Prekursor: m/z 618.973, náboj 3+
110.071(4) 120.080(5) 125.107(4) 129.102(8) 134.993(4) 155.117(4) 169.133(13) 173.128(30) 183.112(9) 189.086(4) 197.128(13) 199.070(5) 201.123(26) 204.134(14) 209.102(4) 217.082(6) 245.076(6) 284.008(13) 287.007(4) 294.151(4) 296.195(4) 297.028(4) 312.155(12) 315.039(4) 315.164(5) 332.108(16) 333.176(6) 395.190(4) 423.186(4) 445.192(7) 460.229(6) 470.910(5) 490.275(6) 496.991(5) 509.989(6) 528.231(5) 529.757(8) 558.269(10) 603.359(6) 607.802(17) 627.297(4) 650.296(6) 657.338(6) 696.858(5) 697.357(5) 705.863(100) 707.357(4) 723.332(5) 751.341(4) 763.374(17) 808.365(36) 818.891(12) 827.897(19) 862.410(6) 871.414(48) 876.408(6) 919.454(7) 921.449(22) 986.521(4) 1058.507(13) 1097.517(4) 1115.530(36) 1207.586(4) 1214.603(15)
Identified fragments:
204.134,y2+ +GK
333.176,y3+ +E
650.296,y6+ +STE
751.341,y7+ +T
808.365,y8+ +G
921.449,y9+ +L
1058.507,y10+ +H
529.757,y10++
1115.530,y11+ +G
558.269,y11++
1214.603,y12+ +V
607.802,y12++
657.338,y13++ +V
705.863,y14++ +P
763.374,y15++ +D
827.897,y16++ +E
871.414,y17++ +S
201.123,b2+ +LS
445.192,b4+ +ED
129.102,y1-H2O+
315.164,y3-H2O+
1097.517,y11-H2O+
696.858,y14-H2O++
818.891,y16-H2O++
862.410,y17-H2O++
183.112,b2-H2O+
312.155,b3-H2O+
173.128,a2+
169.133,int(PV-CO)
189.086,int(TS)
197.128,int(PV)
199.070,int(SE-H2O)
217.082,int(SE)
245.076,int(ED)
296.195,int(PVV)
332.108,int(SED)
490.275,int(PVVGH)
603.359,int(PVVGHL)
110.071,Imm-H
697.357,y14-H2O++ M+1
Likeliest peptide: LSEDPVVGHLGTSTEEGK 99%
Modifications: none
Chemical formula: C78H127N21O31
Share of listed intensity explained: 83%
Cleavages seen: 14 of 17
Protein match: tRNA (guanine-N(7)-)-methyltransferase (METTL1, Q9UBP6)
Precursor neutral mass: 1853.897 Da
Residues whose order the peaks leave open: S13-E15, G17-K18

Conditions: Organism: Homo sapiens. Which fragmentation method? HCD.